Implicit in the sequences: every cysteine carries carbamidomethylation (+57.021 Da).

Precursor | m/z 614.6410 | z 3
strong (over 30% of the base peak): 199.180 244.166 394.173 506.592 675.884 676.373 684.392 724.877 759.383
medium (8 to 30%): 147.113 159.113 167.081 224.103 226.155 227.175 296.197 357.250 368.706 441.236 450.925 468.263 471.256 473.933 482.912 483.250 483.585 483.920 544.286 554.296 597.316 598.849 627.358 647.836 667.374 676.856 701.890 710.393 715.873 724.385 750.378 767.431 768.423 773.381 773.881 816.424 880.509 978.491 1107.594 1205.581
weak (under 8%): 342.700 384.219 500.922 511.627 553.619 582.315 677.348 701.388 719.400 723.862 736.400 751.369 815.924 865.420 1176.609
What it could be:
* LLS[Phospho]PGTSKIT[Phospho]PTELPK | very strong, 99%
Calculated mass: 1840.8988 Da
Precursor error: +1.3 ppm
Explained intensity: 60%
Cleavages seen: 9 of 15
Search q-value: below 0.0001
Precursor neutral mass: 1840.901 Da
Annotation:
* 147.113 = y1
* 244.166 = y2
* 357.250 = y3
* 684.392 = y6
* 342.700 = y6^2
* 978.491 = y8
* 597.316 = y10^2
* 647.836 = y11^2
* 724.877 = y13^2
* 483.585 = y13^3
* 227.175 = b2
* 394.173 = b3
* 226.155 = y2-H2O
* 767.431 = y7-H3PO4
* 384.219 = y7-H3PO4^2
* 880.509 = y8-H3PO4
* 598.849 = y11-H3PO4^2
* 627.358 = y12-H3PO4^2
* 675.884 = y13-H3PO4^2
* 715.873 = y13-H2O^2
* 759.383 = y14-H3PO4^2
* 815.924 = y15-H3PO4^2
* 296.197 = b3-H3PO4
* 199.180 = a2
* 441.236 = internal PTEL
* 471.256 = internal PGTSK
* 483.920 = y13^3+i
* 816.424 = y15-H3PO4^2+i

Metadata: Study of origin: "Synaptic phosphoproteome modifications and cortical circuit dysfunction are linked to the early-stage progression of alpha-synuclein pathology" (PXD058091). This sample is of Mus musculus origin. Sample details: strain: C57; material: sensorimotor cortex homogenate; treatment: alpha-synuclein preformed fibrils; time: 3 months post-injection; extract: phosphopeptide enrichment (PolyMAC). Proteins were digested with trypsin. Setup: Orbitrap Fusion Lumos, HCD.